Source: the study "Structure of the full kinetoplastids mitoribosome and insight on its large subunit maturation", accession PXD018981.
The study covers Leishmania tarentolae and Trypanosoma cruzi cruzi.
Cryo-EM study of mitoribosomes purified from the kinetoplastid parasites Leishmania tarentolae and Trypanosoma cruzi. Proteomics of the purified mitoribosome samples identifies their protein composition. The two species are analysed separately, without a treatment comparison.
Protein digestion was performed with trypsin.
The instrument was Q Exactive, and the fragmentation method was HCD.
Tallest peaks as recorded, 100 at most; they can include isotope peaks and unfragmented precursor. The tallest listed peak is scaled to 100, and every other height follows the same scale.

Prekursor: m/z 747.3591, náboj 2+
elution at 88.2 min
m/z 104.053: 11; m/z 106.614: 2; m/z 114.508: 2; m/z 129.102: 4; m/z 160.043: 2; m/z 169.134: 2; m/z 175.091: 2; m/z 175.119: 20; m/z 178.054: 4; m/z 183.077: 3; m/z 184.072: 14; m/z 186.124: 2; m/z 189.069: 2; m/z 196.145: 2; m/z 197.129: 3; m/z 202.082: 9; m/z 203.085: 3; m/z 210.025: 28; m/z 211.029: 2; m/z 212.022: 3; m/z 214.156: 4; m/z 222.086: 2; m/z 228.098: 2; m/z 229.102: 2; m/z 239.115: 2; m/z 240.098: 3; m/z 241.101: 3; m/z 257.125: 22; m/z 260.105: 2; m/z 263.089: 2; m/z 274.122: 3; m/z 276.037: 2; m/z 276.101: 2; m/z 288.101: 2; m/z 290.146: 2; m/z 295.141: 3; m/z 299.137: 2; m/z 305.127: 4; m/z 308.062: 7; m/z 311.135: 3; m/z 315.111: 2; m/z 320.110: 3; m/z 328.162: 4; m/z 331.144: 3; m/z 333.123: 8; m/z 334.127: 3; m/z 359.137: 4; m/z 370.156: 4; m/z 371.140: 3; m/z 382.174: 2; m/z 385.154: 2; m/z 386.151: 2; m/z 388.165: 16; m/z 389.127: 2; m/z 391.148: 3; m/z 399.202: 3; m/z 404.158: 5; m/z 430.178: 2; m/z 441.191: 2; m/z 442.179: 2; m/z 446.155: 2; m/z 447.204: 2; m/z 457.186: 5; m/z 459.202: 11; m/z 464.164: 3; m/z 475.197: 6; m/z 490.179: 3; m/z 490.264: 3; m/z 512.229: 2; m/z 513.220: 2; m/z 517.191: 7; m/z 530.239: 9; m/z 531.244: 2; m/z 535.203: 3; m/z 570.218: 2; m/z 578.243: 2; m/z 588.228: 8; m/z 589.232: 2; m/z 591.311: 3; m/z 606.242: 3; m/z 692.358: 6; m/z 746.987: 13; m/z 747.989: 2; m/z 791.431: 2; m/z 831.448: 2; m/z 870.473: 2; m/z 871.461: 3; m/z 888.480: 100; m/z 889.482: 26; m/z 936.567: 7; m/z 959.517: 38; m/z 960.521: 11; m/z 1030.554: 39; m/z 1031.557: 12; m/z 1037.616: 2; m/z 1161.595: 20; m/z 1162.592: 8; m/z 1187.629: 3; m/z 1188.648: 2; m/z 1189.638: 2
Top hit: GSGMMAAPVTTSLDR (confidence 0.99)
Molecular formula: C60H104N18O22S2
Bonds covered: 11 of 14
Protein: Uncharacterized protein (LtaPh_3510000, A0A640KYG1)
Protein positions: 65-79
Precursor neutral mass: 1492.704 Da
Order not fixed by the main ion series: G1-G3, S12-L13
Marked peaks: 175.119 is y1+, 290.146 is y2+, 490.264 is y4+, 591.311 is y5+, 692.358 is y6+, 791.431 is y7+, 888.480 is y8+, 959.517 is y9+, 1030.554 is y10+, 1161.595 is y11+, 202.082 is b3+, 333.123 is b4+, 464.164 is b5+, 535.203 is b6+, 606.242 is b7+, 870.473 is y8-H2O+, 871.461 is y8-NH3+, 184.072 is b3-H2O+, 315.111 is b4-H2O+, 446.155 is b5-H2O+, 517.191 is b6-H2O+, 588.228 is b7-H2O+, 305.127 is a4+, 578.243 is a7+, 169.134 is internal PV-CO, 175.091 is internal MA-CO, 189.069 is internal GM, 197.129 is internal PV, 203.085 is internal MA, 263.089 is internal MM, 274.122 is internal MAA, 276.101 is internal SGM, 320.110 is internal GMM, 334.127 is internal MMA, 391.148 is internal GMMA, 104.053 is immonium M, 589.232 is b7-H2O+ 13C, 889.482 is y8+ 13C, 960.521 is y9+ 13C, 1031.557 is y10+ 13C, 1162.592 is y11+ 13C